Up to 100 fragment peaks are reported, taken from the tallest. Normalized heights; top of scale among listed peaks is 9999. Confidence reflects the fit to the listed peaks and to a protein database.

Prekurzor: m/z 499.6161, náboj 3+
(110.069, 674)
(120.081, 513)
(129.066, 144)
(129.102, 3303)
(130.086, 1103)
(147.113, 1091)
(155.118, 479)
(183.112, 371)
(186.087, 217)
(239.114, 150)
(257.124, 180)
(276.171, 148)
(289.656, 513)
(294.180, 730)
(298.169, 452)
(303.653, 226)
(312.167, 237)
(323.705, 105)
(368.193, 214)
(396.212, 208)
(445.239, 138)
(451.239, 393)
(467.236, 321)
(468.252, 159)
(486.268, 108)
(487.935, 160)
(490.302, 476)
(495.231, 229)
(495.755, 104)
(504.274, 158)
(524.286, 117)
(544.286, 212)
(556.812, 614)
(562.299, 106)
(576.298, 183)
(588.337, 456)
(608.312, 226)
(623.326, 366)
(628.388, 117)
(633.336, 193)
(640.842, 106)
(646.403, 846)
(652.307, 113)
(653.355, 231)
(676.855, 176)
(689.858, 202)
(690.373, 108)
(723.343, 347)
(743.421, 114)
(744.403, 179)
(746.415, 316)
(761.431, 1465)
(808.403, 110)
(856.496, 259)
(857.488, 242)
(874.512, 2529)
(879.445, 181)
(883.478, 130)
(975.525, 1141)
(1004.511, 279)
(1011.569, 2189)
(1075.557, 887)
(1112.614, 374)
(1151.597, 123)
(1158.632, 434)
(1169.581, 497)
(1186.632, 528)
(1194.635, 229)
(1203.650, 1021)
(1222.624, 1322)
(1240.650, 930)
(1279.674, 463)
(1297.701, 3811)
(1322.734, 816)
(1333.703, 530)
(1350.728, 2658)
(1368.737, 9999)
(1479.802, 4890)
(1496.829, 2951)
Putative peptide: KAGQTHLDRPVFK
Confidence: 99%
Formula: C67H109N21O18; Share of listed intensity explained: 71%; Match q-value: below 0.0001; Source protein: Succinate--CoA ligase [ADP-forming] subunit alpha, mitochondrial (SMACR_03928, A0A8S9A0M0); Residues: 77-89; Observed mass: 1495.826 Da; Residues the ladder does not order: G3-Q4, P10-V11
Marked peaks:
| m/z | ion |
|---|---|
| 110.069 | Imm-H |
| 120.081 | b3-H2O(2+) |
| 129.066 | int. AG |
| 129.102 | y1-H2O |
| 130.086 | y1-NH3 |
| 147.113 | y1 |
| 183.112 | b2-NH3 |
| 186.087 | int. GQ |
| 239.114 | int. TH |
| 257.124 | int. AGQ |
| 276.171 | y2-H2O |
| 294.180 | y2 |
| 303.653 | b6-NH3(2+) |
| 312.167 | b6(2+) |
| 323.705 | y5(2+) |
| 368.193 | b4-NH3 |
| 468.252 | b5-H2O |
| 486.268 | b5 |
| 490.302 | y4 |
| 495.755 | b9-NH3(2+) |
| 504.274 | b9(2+) |
| 544.286 | b10-NH3(2+) |
| 556.812 | y9(2+) |
| 623.326 | b6 |
| 640.842 | y11-NH3(2+) |
| 646.403 | y5 |
| 743.421 | y6-H2O |
| 744.403 | y6-NH3 |
| 761.431 | y6 |
| 856.496 | y7-H2O |
| 857.488 | y7-NH3 |
| 874.512 | y7 |
| 1011.569 | y8 |
| 1112.614 | y9 |
| 1186.632 | b11-NH3 |
| 1203.650 | b11 |
| 1297.701 | y11 |
| 1322.734 | a12 |
| 1333.703 | b12-NH3 |
| 1350.728 | b12 |
| 1368.737 | y12 |
| 1496.829 | precursor |

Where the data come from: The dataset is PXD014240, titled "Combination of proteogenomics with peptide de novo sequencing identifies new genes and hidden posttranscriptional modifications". Sample: Sordaria macrospora. Sample details: strain: R19027 (wild type); genotype: wild type; genome: PRJNA391581; material: mycelium; time: 7 days; medium: BMM liquid medium; method: trypsin digestion, pH 8. Proteolysis: trypsin.